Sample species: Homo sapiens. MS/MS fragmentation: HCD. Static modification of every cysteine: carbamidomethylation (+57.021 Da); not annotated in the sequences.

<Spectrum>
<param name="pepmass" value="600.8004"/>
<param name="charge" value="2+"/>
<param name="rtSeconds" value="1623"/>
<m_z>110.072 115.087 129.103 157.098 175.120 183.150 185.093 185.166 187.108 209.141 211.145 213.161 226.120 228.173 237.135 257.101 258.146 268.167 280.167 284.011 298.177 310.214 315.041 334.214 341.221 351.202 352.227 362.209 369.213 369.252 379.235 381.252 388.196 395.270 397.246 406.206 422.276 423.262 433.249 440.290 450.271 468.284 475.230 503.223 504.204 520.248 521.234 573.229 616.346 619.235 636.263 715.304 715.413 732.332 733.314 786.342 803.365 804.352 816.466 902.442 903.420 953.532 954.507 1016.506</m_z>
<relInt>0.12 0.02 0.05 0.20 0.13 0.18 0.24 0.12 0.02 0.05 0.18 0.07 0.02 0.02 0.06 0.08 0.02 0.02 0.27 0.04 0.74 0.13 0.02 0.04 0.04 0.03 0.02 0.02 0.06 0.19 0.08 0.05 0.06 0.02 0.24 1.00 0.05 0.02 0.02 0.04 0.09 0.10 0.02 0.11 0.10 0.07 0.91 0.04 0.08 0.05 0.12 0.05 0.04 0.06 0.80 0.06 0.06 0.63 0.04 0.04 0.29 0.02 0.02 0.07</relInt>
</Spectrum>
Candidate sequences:
1) SPLVAPDN(+0.98)GSSR, 0.99
Modified residues: deamidation on N8
Formula: C49H81N15O20
Calculated monoisotopic mass: 1199.5782 Da
Error: +6.7 ppm
Explained intensity: 85%
Bonds covered: 8 of 11
Source protein: RELT-like protein 1 (RELL1, Q8IUW5)
Location: 24-35
Precursor neutral mass: 1199.586 Da
Stretches of unproven order: S1-P2, G9-S11
Peaks accounted for: {"y4": 406.206, "y5": 521.234, "y7": 733.314, "b3": 298.177, "y8": 804.352, "y9": 903.420, "b3-H2O": 280.167, "b2": 185.093, "b4": 397.246, "a2": 157.098, "a4": 369.252, "int. PL": 211.145, "int. PL-CO": 183.150, "y1": 175.120, "int. PLV": 310.214, "y6": 636.263, "int. LV-CO": 185.166, "y5-H2O": 503.223, "b5": 468.284, "y5-NH3": 504.204, "b5-H2O": 450.271, "b4-H2O": 379.235, "int. LV": 213.161, "y10": 1016.506, "y4-H2O": 388.196, "y8-H2O": 786.342, "y6-NH3": 619.235, "int. PLVA": 381.252, "y7-H2O": 715.304, "a5": 440.290, "int. VAP": 268.167}